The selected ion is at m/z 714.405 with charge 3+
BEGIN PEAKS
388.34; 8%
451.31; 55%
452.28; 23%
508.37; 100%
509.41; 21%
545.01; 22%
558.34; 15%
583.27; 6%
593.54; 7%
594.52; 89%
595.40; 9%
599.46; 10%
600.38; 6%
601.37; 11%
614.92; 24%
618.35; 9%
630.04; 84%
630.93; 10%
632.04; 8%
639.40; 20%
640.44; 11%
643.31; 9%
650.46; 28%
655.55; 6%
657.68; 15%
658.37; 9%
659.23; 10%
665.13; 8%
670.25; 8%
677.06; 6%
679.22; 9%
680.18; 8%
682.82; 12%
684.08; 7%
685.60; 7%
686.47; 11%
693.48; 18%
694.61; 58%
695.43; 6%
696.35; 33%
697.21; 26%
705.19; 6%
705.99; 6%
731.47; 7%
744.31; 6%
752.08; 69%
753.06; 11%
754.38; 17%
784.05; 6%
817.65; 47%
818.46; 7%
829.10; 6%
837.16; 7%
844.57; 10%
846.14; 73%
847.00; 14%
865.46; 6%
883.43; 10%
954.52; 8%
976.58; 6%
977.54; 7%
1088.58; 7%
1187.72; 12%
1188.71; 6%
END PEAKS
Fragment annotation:
* 451.31 = y(1)
* 508.37 = y(2)
* 639.40 = y(3)
* 754.38 = y(4)
* 883.43 = y(5)
* 954.52 = y(6)
* 705.99 = y(10)++
* 618.35 = b(3)
* 731.47 = b(4)
* 844.57 = b(5)
* 1088.58 = b(7)
* 545.01 = b(7)++
* 1187.72 = b(8)
* 594.52 = b(8)++
* 630.04 = b(9)++
* 694.61 = b(10)++
* 752.08 = b(11)++
* 817.65 = b(12)++
* 846.14 = b(13)++
* 865.46 = y(5)-H2O
* 685.60 = b(10)-H2O++
* 452.28 = y(1) isotope
* 509.41 = y(2) isotope
* 640.44 = y(3) isotope
* 1188.71 = b(8) isotope
Putative peptide: [TMTpro]-ITVLLDEVAEDMGK[TMTpro] (confidence 99%)
Modifications: a TMTpro tag on the N-terminus and a TMTpro tag on K14; Protein match: Mucosa-associated lymphoid tissue lymphoma translocation protein 1 (MALT1, Q9UDY8); Position in protein: 525-538

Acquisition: This sample is of Homo sapiens origin. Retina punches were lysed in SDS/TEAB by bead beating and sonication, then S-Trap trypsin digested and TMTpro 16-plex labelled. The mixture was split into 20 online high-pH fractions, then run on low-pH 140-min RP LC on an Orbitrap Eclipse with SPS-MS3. Recorded for this sample: material: retina (macular punch inferior to fovea); mixed in multiplex: post-mortem interval 12 h and 18 h, 7 donors; fraction: high pH fraction 27% acetonitrile. Protease for the digest: trypsin. Which instrument and fragmentation? Orbitrap Eclipse and CID. Fragment masses are of low resolution, good to about 0.5 m/z.